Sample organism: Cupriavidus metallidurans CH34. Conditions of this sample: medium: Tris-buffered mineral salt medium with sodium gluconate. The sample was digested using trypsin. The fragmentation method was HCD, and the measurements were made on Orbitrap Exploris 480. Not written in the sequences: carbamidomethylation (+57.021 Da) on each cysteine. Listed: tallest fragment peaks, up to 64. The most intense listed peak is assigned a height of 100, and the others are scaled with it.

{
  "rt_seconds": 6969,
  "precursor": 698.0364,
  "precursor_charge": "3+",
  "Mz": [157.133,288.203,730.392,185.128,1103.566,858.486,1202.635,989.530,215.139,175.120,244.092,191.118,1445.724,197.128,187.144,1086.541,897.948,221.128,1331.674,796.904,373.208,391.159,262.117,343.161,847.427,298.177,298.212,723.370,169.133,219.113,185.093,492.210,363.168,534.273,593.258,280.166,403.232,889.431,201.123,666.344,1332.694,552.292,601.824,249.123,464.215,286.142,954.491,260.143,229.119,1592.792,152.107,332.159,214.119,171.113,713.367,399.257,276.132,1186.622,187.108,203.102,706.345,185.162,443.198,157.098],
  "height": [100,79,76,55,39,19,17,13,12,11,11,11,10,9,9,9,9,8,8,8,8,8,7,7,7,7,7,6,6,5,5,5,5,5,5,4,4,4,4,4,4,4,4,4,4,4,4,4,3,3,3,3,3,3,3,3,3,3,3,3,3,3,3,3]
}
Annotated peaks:
* 175.120 = y1
* 288.203 = y2
* 403.232 = y3
* 534.273 = y4
* 730.392 = y6
* 858.486 = y7
* 552.292 = y9 2+
* 1202.635 = y10
* 601.824 = y10 2+
* 1331.674 = y11
* 666.344 = y11 2+
* 1445.724 = y12
* 723.370 = y12 2+
* 1592.792 = y13
* 796.904 = y13 2+
* 847.427 = y14 2+
* 897.948 = y15 2+
* 954.491 = y16 2+
* 185.128 = b2
* 298.212 = b3
* 399.257 = b4
* 989.530 = b9
* 1103.566 = b10
* 713.367 = y6-NH3
* 889.431 = y15-NH3 2+
* 1086.541 = b10-NH3
* 157.133 = a2
* 169.133 = internal PV-CO
* 185.093 = internal TT-H2O
* 187.144 = internal LT-CO
* 197.128 = internal PV
* 201.123 = internal EV-CO
* 203.102 = internal TT
* 214.119 = internal VN
* 215.139 = internal LT
* 221.128 = internal TF-CO
* 229.119 = internal EV
* 244.092 = internal NE
* 249.123 = internal TF
* 260.143 = internal MK
* 262.117 = internal FN
* 343.161 = internal NEV
* 363.168 = internal TFN
* 391.159 = internal FNE
* 443.198 = internal PVMD
* 464.215 = internal TTFN
* 492.210 = internal TFNE
Proposed peptides:
1. AILTTFNEVNMKPVMDLR, 99%
Modified residues: none
Molecular formula: C92H154N24O27S2
Theoretical neutral mass: 2091.0857 Da
Intensity explained: 90%
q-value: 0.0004
Protein match: Dihydrolipoyllysine-residue succinyltransferase component of 2-oxoglutarate dehydrogenase complex (sucB, Q1LLP8)